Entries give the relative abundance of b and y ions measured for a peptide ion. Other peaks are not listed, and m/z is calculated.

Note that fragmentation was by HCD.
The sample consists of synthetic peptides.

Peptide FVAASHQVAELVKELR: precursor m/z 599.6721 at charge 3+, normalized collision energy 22
775.94  999 (y14^2)
247.14  179 (b2)
704.90  157 (y12^2)
740.42  157 (y13^2)
661.38  86 (y11^2)
318.18  74 (b3)
288.20  74 (y2)
755.41  66 (b14^2)
545.34  56 (y4)
825.47  47 (y15^2)
644.41  25 (y5)
592.85  22 (y10^2)
520.76  21 (b10^2)
389.22  19 (b4)
957.57  17 (y8)

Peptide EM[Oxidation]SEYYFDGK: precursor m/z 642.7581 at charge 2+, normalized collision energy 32
466.23  999 (y4)
204.13  994 (y2)
629.29  918 (y5)
319.16  897 (y3)
792.36  816 (y6)
1008.43  670 (y8)
277.09  221 (b2)
921.40  205 (y7)
147.11  124 (y1)
364.12  66 (b3)
493.16  26 (b4)
578.24  15 (y9^2)
656.22  12 (b5)
396.68  10 (y6^2)
315.15  6 (y5^2)
819.29  6 (b6)

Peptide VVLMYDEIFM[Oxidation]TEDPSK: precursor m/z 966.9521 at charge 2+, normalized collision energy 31
199.14  999 (b2)
312.23  837 (b3)
331.20  582 (y3)
970.42  499 (y8)
1490.64  329 (y12)
1327.57  317 (y11)
676.31  224 (y6)
446.22  200 (y4)
1083.50  182 (y9)
823.35  172 (y7)
1212.55  153 (y10)
1621.68  136 (y13)
575.27  100 (y5)
850.40  99 (b7)
443.27  97 (b4)
1734.76  63 (y14)
147.11  57 (y1)
721.36  48 (b6)
234.14  47 (y2)
606.33  26 (b5)
867.88  24 (y14^2)
1110.55  17 (b9)

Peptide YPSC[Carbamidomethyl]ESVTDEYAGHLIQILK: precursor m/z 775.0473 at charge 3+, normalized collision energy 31
147.11  999 (y1)
921.59  786 (y8)
260.20  785 (y2)
992.63  597 (y9)
975.93  505 (b17^2)
261.12  483 (b2)
1032.01  469 (y18^2)
727.51  449 (y6)
843.96  391 (y15^2)
988.49  390 (y17^2)
432.79  375 (y7^2)
614.42  365 (y5)
855.36  362 (b15^2)
1168.45  346 (b10)
798.82  328 (b14^2)
911.90  304 (b16^2)
501.34  301 (y4)
461.30  297 (y8^2)
750.91  292 (y13^2)
1500.81  282 (y13)
1039.40  271 (b9)
373.28  264 (y3)
864.57  264 (y7)
496.82  251 (y9^2)
1155.69  247 (y10)
823.33  244 (b7)
908.48  238 (y16^2)
578.35  224 (y10^2)
1399.76  193 (y12)
348.16  184 (b3)
637.23  173 (b5)
1080.54  145 (y19^2)
800.44  126 (y14^2)
642.87  112 (y11^2)
724.26  100 (b6)
508.19  85 (b4)
700.38  65 (y12^2)
187.14  56 (y3^2)

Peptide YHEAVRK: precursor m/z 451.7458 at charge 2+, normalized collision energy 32
602.36  999 (y5)
370.21  826 (y6^2)
147.11  705 (y1)
301.13  669 (b2)
473.32  358 (y4)
430.17  99 (b3)
303.21  96 (y2)

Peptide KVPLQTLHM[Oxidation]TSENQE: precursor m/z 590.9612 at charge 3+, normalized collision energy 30
148.06  999 (y1)
228.17  370 (b2)
691.36  331 (b12^2)
748.38  322 (b13^2)
583.32  222 (b10^2)
626.84  201 (b11^2)
532.80  138 (b9^2)
812.41  130 (b14^2)
276.12  114 (y2)

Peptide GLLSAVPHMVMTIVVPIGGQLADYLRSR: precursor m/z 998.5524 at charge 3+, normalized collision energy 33
1227.16  999 (y22^2)
1178.63  488 (y10)
1178.64  488 (y21^2)
723.40  378 (y13^2)
347.70  376 (y5^2)
1044.59  361 (y19^2)
995.05  335 (y18^2)
694.40  291 (y5)
1110.11  253 (y20^2)
175.12  177 (y1)
929.53  166 (y17^2)
541.33  154 (b6)
822.47  138 (y15^2)
1445.79  132 (y13)
906.49  131 (b9)
1005.55  121 (b10)
772.93  104 (y14^2)
879.01  103 (y16^2)
1237.64  96 (b12)
284.20  94 (b3)
1136.60  92 (b11)
442.27  83 (b5)
993.55  81 (y8)
823.46  63 (b16^2)
775.45  62 (b8)
171.11  56 (b2)
371.23  51 (b4)
262.15  44 (y2)
619.33  42 (b12^2)
497.28  38 (y8^2)

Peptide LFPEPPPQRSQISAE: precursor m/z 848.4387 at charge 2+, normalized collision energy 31
605.31  999 (y11^2)
1209.62  244 (y11)
556.79  126 (y10^2)
718.36  112 (y13^2)
1112.57  73 (y10)
1015.52  49 (y9)
261.16  41 (b2)
508.26  32 (y9^2)
1435.72  31 (y13)
531.79  24 (b9^2)
791.90  19 (y14^2)
487.26  18 (b4)
358.21  13 (b3)
148.06  13 (y1)
1338.66  12 (y12)
306.13  9 (y3)
219.10  9 (y2)
1062.57  7 (b9)
790.41  7 (y7)
584.31  6 (b5)
1390.75  4 (b12)
419.21  4 (y4)
1277.66  4 (b11)
695.88  2 (b12^2)
774.91  2 (b14^2)
669.84  2 (y12^2)
639.34  2 (b11^2)
681.36  2 (b6)
918.46  2 (y8)

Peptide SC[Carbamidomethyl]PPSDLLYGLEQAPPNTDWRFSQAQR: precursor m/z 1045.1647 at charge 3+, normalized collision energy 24
801.89  999 (y13^2)
1395.19  849 (y24^2)
1051.01  668 (y18^2)
1132.55  639 (y19^2)
345.12  560 (b3)
1189.09  392 (y20^2)
1245.63  379 (y21^2)
539.78  353 (y8^2)
965.96  229 (y16^2)
870.40  205 (b8)
644.23  200 (b6)
1033.47  192 (b9)
901.44  178 (y15^2)
837.41  161 (y14^2)
757.32  159 (b7)
1022.50  120 (y17^2)
1531.71  105 (b14)
647.82  82 (y10^2)
175.12  72 (y1)

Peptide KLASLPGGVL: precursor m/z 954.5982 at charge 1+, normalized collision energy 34
442.27  999 (y5)
513.34  749 (b5)
823.50  158 (b9)
555.35  118 (y6)
313.22  112 (b3)
400.26  87 (b4)
724.44  52 (b8)
242.19  47 (b2)
610.39  39 (b6)
667.41  31 (b7)
642.38  10 (y7)
345.21  9 (y4)
713.42  9 (y8)
231.17  8 (y2)
826.50  8 (y9)

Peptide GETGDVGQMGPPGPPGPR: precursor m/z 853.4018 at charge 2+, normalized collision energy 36
831.45  999 (y9)
1147.57  942 (y12)
774.43  699 (y8)
962.49  678 (y10)
1246.64  183 (y13)
677.37  167 (y7)
187.07  165 (b2)
523.30  154 (y5)
1090.55  138 (y11)
426.25  119 (y4)
580.32  114 (y6)
288.12  77 (b3)
460.17  61 (b5)
1418.68  58 (y15)
272.17  56 (y2)
329.19  43 (y3)
559.24  36 (b6)